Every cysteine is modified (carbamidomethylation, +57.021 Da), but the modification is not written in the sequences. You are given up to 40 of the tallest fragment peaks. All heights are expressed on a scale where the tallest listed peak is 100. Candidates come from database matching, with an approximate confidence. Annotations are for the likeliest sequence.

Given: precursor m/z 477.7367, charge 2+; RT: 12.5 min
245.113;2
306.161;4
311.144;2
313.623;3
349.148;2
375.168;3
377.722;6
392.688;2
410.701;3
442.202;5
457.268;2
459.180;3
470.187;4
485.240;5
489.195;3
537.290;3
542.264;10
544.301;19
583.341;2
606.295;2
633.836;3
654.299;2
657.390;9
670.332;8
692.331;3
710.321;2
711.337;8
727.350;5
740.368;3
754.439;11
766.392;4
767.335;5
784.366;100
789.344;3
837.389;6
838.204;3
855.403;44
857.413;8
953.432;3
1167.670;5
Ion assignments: [(349.148, "QGY internal"), (392.688, "y7 2+"), (485.240, "y3"), (542.264, "y4"), (670.332, "y5"), (710.321, "y6-NH3"), (727.350, "y6"), (767.335, "y7-NH3"), (784.366, "y7"), (855.403, "y8")]
Top candidate: VAGGQGYFR - 99%
Modifications: none; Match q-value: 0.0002; Protein: Major facilitator superfamily (MFS) profile domain-containing protein (PDIGIT_LOCUS361, A0A9W4U451); Protein's organism: Periconia digitata; Precursor neutral mass: 953.459 Da

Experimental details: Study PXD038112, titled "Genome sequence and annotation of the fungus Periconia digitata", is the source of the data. Biological source: Periconia digitata. The sample: strain: Y3 (CNCM I-4278); material: mycelium. Proteolysis: trypsin. Mass spectrometer used: timsTOF Pro.